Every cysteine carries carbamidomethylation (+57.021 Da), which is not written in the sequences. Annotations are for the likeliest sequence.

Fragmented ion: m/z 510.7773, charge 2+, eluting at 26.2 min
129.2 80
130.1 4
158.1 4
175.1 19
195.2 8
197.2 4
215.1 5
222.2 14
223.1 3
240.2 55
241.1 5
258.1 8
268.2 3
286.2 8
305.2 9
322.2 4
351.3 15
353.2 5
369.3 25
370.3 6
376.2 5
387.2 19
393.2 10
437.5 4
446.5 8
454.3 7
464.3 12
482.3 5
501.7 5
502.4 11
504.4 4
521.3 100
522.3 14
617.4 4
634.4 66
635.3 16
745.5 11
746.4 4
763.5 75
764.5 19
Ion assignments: y1 +R at 175.1, y2 +F at 322.2, y3 +A at 393.2, y4 +A at 464.3, y5 +G at 521.3, y6 +I at 634.4, y7 +E at 763.5, b2 +EK at 258.1, b3 +E at 387.2, y1-NH3 at 158.1, y2-NH3 at 305.2, y3-NH3 at 376.2, y6-NH3 at 617.4, y7-H2O at 745.5, b2-H2O at 240.2, b3-H2O at 369.3, b4-H2O at 482.3, y5 isotope at 522.3, y6 isotope at 635.3, y7 isotope at 764.5
Best match: EKEIGAAFR - firm
Mods: none
Molecular formula: C45H73N13O14
Calculated monoisotopic mass: 1019.5400 Da
Bonds covered: 7 of 8
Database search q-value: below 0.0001
Protein: Polyribonucleotide nucleotidyltransferase (pnp, A0QVQ5)
Precursor neutral mass: 1019.540 Da
Order taken from the database: E1-K2

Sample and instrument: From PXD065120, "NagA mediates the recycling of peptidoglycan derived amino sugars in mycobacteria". Origin (species): Mycolicibacterium smegmatis. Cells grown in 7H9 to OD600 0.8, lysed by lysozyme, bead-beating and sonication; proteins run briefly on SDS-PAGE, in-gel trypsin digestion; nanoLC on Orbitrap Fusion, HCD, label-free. The sample: material: whole cells; medium: Middlebrook 7H9; time: mid-exponential phase (OD600 0.8); genotype: wild type. Proteins were proteolysed with trypsin. Instrument = Orbitrap Fusion. Fragment m/z values are accurate only to about 0.5.